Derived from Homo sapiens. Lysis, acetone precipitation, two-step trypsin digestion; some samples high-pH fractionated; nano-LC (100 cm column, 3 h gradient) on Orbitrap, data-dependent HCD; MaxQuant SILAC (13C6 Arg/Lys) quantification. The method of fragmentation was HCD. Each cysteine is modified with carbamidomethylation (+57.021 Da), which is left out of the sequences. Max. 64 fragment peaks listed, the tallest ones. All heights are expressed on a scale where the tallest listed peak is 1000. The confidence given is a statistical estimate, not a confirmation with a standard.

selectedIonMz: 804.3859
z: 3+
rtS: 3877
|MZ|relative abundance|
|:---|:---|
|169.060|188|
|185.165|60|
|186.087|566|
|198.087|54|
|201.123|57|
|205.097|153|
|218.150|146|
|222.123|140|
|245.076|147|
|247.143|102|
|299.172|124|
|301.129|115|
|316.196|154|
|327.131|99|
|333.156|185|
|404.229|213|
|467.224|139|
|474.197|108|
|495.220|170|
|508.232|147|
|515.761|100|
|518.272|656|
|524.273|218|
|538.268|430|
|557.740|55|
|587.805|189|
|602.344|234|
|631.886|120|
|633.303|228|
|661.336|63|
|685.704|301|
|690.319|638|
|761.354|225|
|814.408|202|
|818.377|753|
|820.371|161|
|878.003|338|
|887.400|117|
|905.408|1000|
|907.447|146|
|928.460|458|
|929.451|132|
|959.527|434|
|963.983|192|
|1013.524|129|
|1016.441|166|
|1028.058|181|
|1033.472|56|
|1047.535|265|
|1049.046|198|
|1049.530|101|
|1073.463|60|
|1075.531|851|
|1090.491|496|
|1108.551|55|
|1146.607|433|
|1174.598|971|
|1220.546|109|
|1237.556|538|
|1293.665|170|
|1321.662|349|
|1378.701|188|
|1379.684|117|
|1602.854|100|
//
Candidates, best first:
* GQIFRPDNFVFGQSGAGN(deam)NWAK	probable, 95%
Mods: deamidation on N18
Molecular formula: C109H155N31O32
Monoisotopic mass: 2410.1454 Da
Precursor mass error: -4.0 ppm
Share of listed intensity explained: 75%
Bond coverage: 17 of 21
Order not fixed by the main ion series: G1-Q2, F4-R5, P6-D7, A21-K22
What each peak is:
218.150,y2 +AK
404.229,y3 +W
518.272,y4 +N
633.303,y5 +N(deam)
690.319,y6 +G
761.354,y7 +A
818.377,y8 +G
905.408,y9 +S
1033.472,y10 +Q
1090.491,y11 +G
1237.556,y12 +F
186.087,b2 +GQ
299.172,b3 +I
602.344,b5 +FR
814.408,b7 +PD
928.460,b8 +N
1075.531,b9 +F
538.268,b9++
1174.598,b10 +V
587.805,b10++
1321.662,b11 +F
661.336,b11++
1378.701,b12 +G
201.123,y2-NH3
887.400,y9-H2O
1016.441,y10-NH3
508.232,y10-H2O++
1073.463,y11-NH3
1220.546,y12-NH3
169.060,b2-NH3
1047.535,a9
1146.607,a10
1293.665,a11
205.097,int FG
247.143,int FV
301.129,int NW
327.131,int PDN
333.156,int FGQ
474.197,int PDNF